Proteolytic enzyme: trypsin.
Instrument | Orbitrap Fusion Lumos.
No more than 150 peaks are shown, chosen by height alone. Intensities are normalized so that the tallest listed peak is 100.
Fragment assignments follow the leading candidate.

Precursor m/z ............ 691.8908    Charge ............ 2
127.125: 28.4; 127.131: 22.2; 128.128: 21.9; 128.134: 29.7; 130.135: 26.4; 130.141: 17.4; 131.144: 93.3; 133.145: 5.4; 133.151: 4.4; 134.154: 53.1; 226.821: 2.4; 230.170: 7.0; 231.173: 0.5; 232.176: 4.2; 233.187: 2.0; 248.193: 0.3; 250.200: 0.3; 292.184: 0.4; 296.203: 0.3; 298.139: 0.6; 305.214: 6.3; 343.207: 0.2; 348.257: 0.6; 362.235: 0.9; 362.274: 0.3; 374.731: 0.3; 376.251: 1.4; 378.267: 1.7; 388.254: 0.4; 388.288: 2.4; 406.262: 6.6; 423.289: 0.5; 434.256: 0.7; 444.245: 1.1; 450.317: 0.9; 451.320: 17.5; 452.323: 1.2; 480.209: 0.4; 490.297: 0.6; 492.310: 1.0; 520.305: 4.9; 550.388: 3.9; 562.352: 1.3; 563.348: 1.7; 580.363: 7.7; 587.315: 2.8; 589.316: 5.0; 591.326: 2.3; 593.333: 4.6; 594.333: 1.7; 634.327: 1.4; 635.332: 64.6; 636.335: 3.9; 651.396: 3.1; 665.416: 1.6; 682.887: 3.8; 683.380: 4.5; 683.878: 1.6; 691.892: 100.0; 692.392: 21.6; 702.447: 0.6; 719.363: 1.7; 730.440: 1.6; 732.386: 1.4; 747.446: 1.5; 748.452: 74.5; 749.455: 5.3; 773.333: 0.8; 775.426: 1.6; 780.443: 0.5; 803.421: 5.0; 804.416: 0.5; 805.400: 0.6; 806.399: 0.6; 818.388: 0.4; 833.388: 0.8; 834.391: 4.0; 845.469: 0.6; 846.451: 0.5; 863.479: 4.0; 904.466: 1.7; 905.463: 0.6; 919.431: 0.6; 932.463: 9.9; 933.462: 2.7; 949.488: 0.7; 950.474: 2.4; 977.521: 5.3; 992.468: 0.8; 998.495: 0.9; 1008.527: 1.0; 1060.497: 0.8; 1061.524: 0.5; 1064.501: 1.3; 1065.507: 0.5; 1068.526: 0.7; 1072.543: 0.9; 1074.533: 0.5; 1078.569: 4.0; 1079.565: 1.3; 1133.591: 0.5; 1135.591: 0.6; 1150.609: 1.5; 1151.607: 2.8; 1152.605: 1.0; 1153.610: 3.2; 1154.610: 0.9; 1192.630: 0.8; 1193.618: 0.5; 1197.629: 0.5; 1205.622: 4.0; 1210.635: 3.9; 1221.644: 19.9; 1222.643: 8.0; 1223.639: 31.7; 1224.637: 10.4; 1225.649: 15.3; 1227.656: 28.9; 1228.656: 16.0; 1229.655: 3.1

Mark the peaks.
[(127.125, "reporter ion"), (127.131, "reporter ion"), (128.128, "reporter ion"), (128.134, "reporter ion"), (130.135, "reporter ion"), (130.141, "reporter ion"), (131.144, "reporter ion"), (133.145, "reporter ion"), (133.151, "reporter ion"), (134.154, "reporter ion"), (298.139, "int PAE"), (305.214, "whole tag"), (374.731, "y4^2+"), (378.267, "a1"), (406.262, "b1"), (451.320, "y1"), (452.323, "y1 iso1"), (492.310, "a2"), (520.305, "b2"), (562.352, "y2-H2O"), (580.363, "y2"), (635.332, "b3"), (636.335, "b3 iso1"), (651.396, "y3"), (682.887, "parent-H2O^2+"), (683.380, "parent-NH3^2+"), (683.878, "parent-NH3^2+ iso1"), (691.892, "parent^2+"), (692.392, "parent^2+ iso1"), (730.440, "y4-H2O"), (732.386, "b4"), (748.452, "y4"), (749.455, "y4 iso1"), (775.426, "a5"), (803.421, "b5"), (845.469, "y5-H2O"), (846.451, "y5-NH3"), (863.479, "y5"), (904.466, "a6"), (905.463, "a6 iso1"), (932.463, "b6"), (933.462, "b6 iso1"), (977.521, "y6")]

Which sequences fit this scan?
(+304.21)-TNDPAEK(+304.21)
Est. probability: 99%

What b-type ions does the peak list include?
b1, b2, b3, b4, b5 and b6.

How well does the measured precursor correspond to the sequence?
Since the calculated m/z is 691.8922, the error works out to -2.0 ppm.